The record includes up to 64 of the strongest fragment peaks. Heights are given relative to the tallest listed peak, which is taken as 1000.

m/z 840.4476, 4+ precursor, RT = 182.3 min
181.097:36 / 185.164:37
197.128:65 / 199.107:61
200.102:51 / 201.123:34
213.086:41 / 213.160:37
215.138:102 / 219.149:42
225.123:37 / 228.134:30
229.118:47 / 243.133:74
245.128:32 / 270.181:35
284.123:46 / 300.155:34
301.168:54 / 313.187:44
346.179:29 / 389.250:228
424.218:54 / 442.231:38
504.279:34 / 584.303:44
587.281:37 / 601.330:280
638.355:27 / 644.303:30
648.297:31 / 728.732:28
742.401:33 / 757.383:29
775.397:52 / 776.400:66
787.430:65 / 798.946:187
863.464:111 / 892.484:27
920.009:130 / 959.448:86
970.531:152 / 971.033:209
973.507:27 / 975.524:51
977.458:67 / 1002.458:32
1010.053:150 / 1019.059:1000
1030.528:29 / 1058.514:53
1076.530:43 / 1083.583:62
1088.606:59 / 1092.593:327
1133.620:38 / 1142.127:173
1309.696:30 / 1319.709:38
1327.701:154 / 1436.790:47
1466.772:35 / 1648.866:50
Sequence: ELAQYGLDSVVFPTIEIRPVTGWSVPDLTR (confident, 99%)
PTMs: none
Molecular formula: C154H240N38O46
Intensity explained: 87%
Bonds covered: 19 of 29
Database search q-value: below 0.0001
Protein match: Uroporphyrinogen-III synthase (hemD, Q8KCJ3)
Protein's organism: Chlorobaculum tepidum
Precursor neutral mass: 3357.761 Da
Residues whose order the peaks leave open: E1-L2, A3-Q4, Y5-L7, D8-S9, P19-T21, S24-V25, L28-R30
Marked peaks:
  181.10 int PT-H2O
  197.13 int PV
  199.11 int PT
  200.10 int AQ
  201.12 int VT
  213.09 int PD
  215.14 a(2)
  225.12 b(2)-H2O
  229.12 int LD
  243.13 b(2)
  245.13 int FP
  301.17 y(5)++
  313.19 int LAQ
  346.18 int FPT
  389.25 y(3)
  424.22 b(4)-H2O
  442.23 b(4)
  504.28 y(4)
  584.30 y(5)-NH3
  587.28 b(5)-H2O
  601.33 y(5)
  644.30 b(6)-H2O
  728.73 y(19)+++
  742.40 y(13)++
  757.38 b(7)-H2O
  775.40 b(7)
  787.43 y(7)
  798.95 y(14)++
  863.46 y(15)++
  920.01 y(16)++
  959.45 b(9)-H2O
  970.53 y(17)++
  971.03 y(17)++ 13C
  973.51 y(8)
  977.46 b(9)
  1010.05 y(18)-H2O++
  1019.06 y(18)++
  1030.53 y(9)
  1058.51 b(10)-H2O
  1076.53 b(10)
  1083.58 y(19)-H2O++
  1092.59 y(19)++
  1133.62 y(20)-NH3++
  1142.13 y(20)++
  1309.70 y(12)-H2O
  1327.70 y(12)
  1466.77 y(13)-NH3

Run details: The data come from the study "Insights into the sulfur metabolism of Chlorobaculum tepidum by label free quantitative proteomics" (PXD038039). Sample species: Chlorobaculum tepidum TLS. Lysis in S-TRAP buffer, TCEP/IAA, S-TRAP digestion, C18 desalting; nanoLC (C18, 45 min gradient for globules, 180 min for cells) on Orbitrap Fusion Lumos, DDA, HCD. Recorded for this sample: material: whole cell lysate; time: 20 hours post incubation. The peptides result from digestion with trypsin. The experiment used HCD for fragmentation.